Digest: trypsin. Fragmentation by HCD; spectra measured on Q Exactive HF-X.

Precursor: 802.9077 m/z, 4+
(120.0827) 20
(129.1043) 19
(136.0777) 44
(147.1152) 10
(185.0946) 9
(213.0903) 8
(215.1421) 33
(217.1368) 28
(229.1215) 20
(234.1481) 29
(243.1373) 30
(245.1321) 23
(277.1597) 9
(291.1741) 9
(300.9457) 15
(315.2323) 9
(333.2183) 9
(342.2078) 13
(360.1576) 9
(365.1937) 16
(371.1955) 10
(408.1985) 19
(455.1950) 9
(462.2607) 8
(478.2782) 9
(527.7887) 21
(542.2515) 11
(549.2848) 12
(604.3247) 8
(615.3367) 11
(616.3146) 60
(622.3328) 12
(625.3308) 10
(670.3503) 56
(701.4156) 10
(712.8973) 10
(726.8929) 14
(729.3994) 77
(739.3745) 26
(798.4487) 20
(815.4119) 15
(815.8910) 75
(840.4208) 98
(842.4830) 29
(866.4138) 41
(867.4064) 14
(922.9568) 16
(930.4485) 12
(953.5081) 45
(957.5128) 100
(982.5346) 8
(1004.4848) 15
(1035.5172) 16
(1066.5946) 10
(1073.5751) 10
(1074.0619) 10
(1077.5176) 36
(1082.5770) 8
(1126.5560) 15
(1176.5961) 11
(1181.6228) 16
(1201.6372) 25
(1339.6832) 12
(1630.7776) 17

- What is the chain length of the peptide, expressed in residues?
  Its length is 28 residues.

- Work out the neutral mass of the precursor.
  (m/z − 1.00728) × 4 = 3207.602 Da.

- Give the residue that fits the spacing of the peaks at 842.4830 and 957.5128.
  The gap equals 115.0298 and corresponds to aspartate (D), which has a residue mass of 115.0269.

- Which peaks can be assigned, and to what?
  Imm-F 120.08
y1-H2O 129.10
Imm-Y 136.08
y1 147.12
internal DP-CO 185.09
internal DP 213.09
internal LT 215.14
internal PF-CO 217.14
internal ID 229.12
y2 234.15
internal PF 245.13
internal YL 277.16
internal IID 342.21
internal DPF 360.16
y3 365.19
internal PFY 408.20
internal PDNQ 455.20
y4 478.28
b10 2+ 527.79
y5 615.34
b6 616.31
internal PFYLT 622.33
b7 729.40
y7 815.41
y14 2+ 815.89
b8 842.48
y15 2+ 866.41
y16 2+ 922.96
y8 930.45
b9 957.51
y17 2+ 1004.48
y9 1077.52
y19 2+ 1126.56
y10 1176.60
b11 1201.64
y14 1630.78

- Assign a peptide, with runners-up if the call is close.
  RSESGVIIDPFYLTPDNQVFDAEHLMSK
Estimated confidence: confident, 99%

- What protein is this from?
  Inosine-5'-monophosphate dehydrogenase (guaB, A0A1D2KFH5, Brochothrix thermosphacta), residues 90 to 117.

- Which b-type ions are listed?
  b6, b7, b8, b9, b10 and b11.

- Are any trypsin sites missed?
  1 altogether: after R1.